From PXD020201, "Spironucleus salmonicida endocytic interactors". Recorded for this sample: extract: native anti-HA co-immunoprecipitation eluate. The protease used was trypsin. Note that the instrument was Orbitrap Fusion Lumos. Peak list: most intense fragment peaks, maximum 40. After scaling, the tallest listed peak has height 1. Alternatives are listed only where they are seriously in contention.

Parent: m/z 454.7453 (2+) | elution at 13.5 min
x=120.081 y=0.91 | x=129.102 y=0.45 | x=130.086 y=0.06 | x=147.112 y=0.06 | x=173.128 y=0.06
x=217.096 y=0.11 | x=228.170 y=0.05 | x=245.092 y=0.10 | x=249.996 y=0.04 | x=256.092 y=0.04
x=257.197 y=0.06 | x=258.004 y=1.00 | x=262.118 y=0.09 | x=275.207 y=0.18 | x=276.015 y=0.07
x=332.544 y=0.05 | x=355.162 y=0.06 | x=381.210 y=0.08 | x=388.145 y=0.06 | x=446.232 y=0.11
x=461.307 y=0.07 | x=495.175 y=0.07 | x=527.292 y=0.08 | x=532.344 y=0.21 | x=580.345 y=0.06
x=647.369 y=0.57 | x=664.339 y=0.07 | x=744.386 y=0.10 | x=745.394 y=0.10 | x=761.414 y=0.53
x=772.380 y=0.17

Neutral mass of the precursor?
Multiplying (m/z − 1.00728) by 2 gives a neutral mass of 907.476 Da.

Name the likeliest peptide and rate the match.
  FNDASVKK - 0.99

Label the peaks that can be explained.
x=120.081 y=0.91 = imm F | x=129.102 y=0.45 = y(1)-H2O | x=130.086 y=0.06 = y(1)-NH3 | x=147.112 y=0.06 = y(1) | x=173.128 y=0.06 = none
x=217.096 y=0.11 = none | x=228.170 y=0.05 = internal-VK | x=245.092 y=0.10 = b(2)-NH3 | x=249.996 y=0.04 = none | x=256.092 y=0.04 = none
x=257.197 y=0.06 = y(2)-H2O | x=258.004 y=1.00 = none | x=262.118 y=0.09 = b(2) | x=275.207 y=0.18 = y(2) | x=276.015 y=0.07 = none
x=332.544 y=0.05 = none | x=355.162 y=0.06 = none | x=381.210 y=0.08 = y(7)(2+) | x=388.145 y=0.06 = internal-NDAS | x=446.232 y=0.11 = p-NH3(2+)
x=461.307 y=0.07 = y(4) | x=495.175 y=0.07 = none | x=527.292 y=0.08 = none | x=532.344 y=0.21 = y(5) | x=580.345 y=0.06 = none
x=647.369 y=0.57 = y(6) | x=664.339 y=0.07 = none | x=744.386 y=0.10 = y(7)-NH3 | x=745.394 y=0.10 = none | x=761.414 y=0.53 = y(7)
x=772.380 y=0.17 = none

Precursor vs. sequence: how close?
The calculated m/z equals 454.7454; accordingly, the error equals -0.3 ppm.